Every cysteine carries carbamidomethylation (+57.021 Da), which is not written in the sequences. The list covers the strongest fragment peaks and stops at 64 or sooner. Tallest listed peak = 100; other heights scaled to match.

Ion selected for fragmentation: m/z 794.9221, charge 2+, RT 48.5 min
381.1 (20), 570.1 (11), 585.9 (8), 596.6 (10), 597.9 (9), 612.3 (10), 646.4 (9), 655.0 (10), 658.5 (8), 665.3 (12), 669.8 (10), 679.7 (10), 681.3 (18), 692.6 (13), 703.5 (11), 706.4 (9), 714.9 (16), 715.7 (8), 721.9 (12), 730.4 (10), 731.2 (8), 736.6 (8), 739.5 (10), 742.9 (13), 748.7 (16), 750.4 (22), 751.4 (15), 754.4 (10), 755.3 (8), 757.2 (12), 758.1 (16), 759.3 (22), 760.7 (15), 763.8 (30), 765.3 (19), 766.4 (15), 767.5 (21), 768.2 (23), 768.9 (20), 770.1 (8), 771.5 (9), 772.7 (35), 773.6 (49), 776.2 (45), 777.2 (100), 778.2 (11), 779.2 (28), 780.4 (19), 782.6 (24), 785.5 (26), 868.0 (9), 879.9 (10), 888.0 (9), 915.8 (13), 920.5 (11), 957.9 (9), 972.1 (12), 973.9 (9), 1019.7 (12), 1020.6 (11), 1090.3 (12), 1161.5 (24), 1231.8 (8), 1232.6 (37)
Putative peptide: AFLADPSAFVAAAPVAA, probability 0.90
PTMs: none
Monoisotopic mass: 1587.8297 Da
Mass error: -0.0 ppm
Share of listed intensity explained: 12%
Bonds covered: 5 of 16
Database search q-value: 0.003
Peptide ends: one end was not made by the enzyme
Fragment assignments:
mz,ion
773.6,b8
920.5,b9
1019.7,b10
1161.5,b12
1232.6,b13

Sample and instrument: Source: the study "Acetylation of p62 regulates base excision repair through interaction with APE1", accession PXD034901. Source organism: Homo sapiens. The sample: material: cells; genotype: Flag-p62 K264Q (acetylation-mimic) expression; treatment: pull-down bait Flag-p62-K264Q; extract: Flag-M2 affinity purification. Digestion: trypsin. Acquisition details: instrument LTQ Orbitrap Elite, fragmentation CID. Fragment m/z values are accurate only to about 0.5.